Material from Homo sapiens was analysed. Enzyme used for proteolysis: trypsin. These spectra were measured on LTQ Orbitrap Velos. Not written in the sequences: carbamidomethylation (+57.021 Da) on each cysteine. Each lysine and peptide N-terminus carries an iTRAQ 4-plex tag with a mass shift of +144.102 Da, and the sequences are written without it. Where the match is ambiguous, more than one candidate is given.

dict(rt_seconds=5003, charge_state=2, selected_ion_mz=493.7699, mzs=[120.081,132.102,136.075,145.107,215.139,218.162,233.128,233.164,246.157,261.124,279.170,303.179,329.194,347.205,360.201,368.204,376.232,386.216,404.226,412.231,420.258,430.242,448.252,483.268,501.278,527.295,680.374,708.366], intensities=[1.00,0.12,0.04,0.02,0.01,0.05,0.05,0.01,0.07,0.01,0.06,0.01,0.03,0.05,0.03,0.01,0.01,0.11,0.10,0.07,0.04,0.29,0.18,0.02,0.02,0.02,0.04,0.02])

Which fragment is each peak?
- 120.081: imm(F)
- 132.102: y1
- 136.075: imm(Y)
- 218.162: a1
- 233.128: internal PY-CO
- 246.157: b1
- 261.124: internal PY
- 279.170: y2
- 329.194: b2-H2O
- 347.205: b2
- 420.258: a3
- 430.242: b3-H2O
- 448.252: b3
- 527.295: b4-H2O
- 680.374: a5
- 708.366: b5

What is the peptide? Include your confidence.
TTTPYFL (confidence 0.99)

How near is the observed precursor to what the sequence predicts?
Against the calculated m/z of 493.7694, the error is +1.0 ppm.

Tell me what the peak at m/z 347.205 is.
The peak at m/z 347.205 is b2: the first 2 residues (TT), charge 1+.